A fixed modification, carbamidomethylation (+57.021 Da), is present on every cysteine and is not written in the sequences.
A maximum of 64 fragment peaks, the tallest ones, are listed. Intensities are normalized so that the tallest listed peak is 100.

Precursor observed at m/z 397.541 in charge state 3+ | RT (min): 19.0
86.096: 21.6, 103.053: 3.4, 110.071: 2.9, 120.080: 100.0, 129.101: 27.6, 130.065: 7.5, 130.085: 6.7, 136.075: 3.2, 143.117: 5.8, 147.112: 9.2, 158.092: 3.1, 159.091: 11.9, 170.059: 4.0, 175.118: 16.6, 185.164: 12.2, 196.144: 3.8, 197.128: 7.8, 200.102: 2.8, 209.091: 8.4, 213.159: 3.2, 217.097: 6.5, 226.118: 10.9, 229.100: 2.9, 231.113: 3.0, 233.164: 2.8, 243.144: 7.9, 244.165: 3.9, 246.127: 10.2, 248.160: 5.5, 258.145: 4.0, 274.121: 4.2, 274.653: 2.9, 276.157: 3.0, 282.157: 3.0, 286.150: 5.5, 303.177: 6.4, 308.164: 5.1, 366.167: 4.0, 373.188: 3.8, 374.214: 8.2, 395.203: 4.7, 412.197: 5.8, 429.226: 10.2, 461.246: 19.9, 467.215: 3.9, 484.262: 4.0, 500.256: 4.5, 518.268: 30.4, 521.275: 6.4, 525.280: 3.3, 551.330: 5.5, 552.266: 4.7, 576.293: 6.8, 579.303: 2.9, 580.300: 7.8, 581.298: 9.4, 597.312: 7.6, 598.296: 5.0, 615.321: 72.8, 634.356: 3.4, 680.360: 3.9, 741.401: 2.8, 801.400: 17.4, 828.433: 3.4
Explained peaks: 120.080 -> Imm-F | 615.321 -> y_6 | 518.268 -> y_5 | 461.246 -> y_4 | 801.400 -> y_7 | 175.118 -> y_1 | 159.091 -> Imm-W | 429.226 -> internal NKW | 374.214 -> y_3 | 243.144 -> internal NK | 597.312 -> y_6-H2O | 576.293 -> b_4 | 303.177 -> y_2 | 286.150 -> y_2-NH3 | 308.164 -> y_6++ | 598.296 -> y_6-NH3 | 500.256 -> y_5-H2O | 373.188 -> b_3-NH3 | 158.092 -> y_1-NH3 | 200.102 -> internal AQ
Sequence: FNKWPGSAQR
Estimated confidence: 99%
Other possibilities: n/a
Chemical formula: C54H79N17O14 | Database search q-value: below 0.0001 | Taxon: Toxoplasma gondii | Observed mass: 1189.601 Da

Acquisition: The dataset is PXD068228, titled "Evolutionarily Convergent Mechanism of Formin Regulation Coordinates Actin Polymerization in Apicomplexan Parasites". Sample species: Toxoplasma gondii ME49. Conditions of this sample: strain: ME49; extract: in-gel tryptic digest. Protease used: trypsin. MS/MS acquired on Orbitrap Eclipse.